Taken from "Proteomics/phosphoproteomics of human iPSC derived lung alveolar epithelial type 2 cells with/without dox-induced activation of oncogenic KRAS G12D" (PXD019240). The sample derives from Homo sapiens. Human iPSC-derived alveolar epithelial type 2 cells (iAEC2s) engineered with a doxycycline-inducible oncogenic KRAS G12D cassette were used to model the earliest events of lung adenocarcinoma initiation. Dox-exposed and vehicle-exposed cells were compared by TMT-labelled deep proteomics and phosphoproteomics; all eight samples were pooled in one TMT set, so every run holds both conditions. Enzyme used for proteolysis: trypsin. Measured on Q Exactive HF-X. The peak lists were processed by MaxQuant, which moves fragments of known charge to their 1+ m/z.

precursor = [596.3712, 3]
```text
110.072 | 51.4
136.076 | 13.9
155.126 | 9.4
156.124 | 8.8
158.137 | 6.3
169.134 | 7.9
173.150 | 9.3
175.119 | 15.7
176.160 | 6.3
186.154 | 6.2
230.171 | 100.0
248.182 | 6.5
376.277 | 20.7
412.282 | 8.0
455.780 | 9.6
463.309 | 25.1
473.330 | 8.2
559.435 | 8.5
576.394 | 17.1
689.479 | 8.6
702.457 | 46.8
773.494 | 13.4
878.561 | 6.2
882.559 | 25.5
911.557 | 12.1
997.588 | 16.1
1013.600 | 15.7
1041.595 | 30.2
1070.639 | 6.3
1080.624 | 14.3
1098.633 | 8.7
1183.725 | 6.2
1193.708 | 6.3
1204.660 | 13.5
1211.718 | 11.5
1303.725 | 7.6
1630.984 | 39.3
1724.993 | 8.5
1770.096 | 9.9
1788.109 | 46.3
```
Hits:
1) [TMT6plex]-K[TMT6plex]DAHSTLLSK[TMT6plex] (99%)
PTMs: a TMT 6/10/11-plex tag on the N-terminus, a TMT 6/10/11-plex tag on K1 and a TMT 6/10/11-plex tag on K10 | Molecular formula: C71[13C]12H142N17[15N]3O22 | Precursor error: -0.2 ppm | Intensity explained: 54% | Bonds covered: 8 of 9 | From protein: Protein NipSnap homolog 1 (NIPSNAP1, Q9BPW8) | Location: 56-65
Peak labels: 110.072 is imm H, 230.171 is whole tag, 376.277 is y1, 455.780 is b4 2+, 463.309 is y2, 559.435 is a1, 576.394 is y3, 689.479 is y4, 702.457 is b2, 773.494 is b3, 997.588 is b5, 1070.639 is a6, 1080.624 is b6-H2O, 1098.633 is b6, 1183.725 is a7, 1193.708 is b7-H2O, 1211.718 is b7